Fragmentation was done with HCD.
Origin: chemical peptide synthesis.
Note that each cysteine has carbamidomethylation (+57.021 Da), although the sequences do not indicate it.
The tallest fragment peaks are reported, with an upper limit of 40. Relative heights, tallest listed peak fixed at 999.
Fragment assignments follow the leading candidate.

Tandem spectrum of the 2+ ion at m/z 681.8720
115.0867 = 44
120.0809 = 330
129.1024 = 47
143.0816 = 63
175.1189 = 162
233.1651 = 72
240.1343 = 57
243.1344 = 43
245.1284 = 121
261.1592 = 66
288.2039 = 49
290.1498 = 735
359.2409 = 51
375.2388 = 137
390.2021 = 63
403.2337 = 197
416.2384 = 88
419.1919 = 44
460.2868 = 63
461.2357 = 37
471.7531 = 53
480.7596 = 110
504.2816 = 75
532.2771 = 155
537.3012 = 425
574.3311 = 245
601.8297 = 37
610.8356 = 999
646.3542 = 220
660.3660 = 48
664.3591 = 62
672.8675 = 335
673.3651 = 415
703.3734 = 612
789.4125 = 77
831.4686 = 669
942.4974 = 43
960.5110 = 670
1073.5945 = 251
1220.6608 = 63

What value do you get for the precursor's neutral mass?
It comes to 1361.729 Da, via (m/z − 1.00728) × 2.

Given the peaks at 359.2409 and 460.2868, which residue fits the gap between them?
The interval measures 101.0459 and matches threonine (T), residue mass 101.0477.

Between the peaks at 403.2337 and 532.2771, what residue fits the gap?
gap=129.0434; residue=glutamate (E); residue mass=129.0426

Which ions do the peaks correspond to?
175.12 is y1; 288.20 is y2; 359.24 is y3; 460.29 is y4; 574.33 is y5; 703.37 is y6; 831.47 is y7; 416.24 is y7^2; 960.51 is y8; 480.76 is y8^2; 1073.59 is y9; 537.30 is y9^2; 1220.66 is y10; 610.84 is y10^2; 646.35 is y11^2; 143.08 is b2; 290.15 is b3; 403.23 is b4; 532.28 is b5; 660.37 is b6; 789.41 is b7; 942.50 is y8-H2O; 471.75 is y8-H2O^2; 601.83 is y10-H2O^2; 115.09 is a2; 375.24 is a4; 504.28 is a5; 672.87 is precursor-H2O^2; 673.37 is precursor-NH3^2; 233.17 is internal FL-CO; 243.13 is internal LE; 261.16 is internal FL; 390.20 is internal FLE; 120.08 is Imm-F

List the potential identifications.
AAFLEKENTALR (near certain)

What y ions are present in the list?
y1, y2, y3, y4, y5, y6, y7, y8, y9, y10 and y11.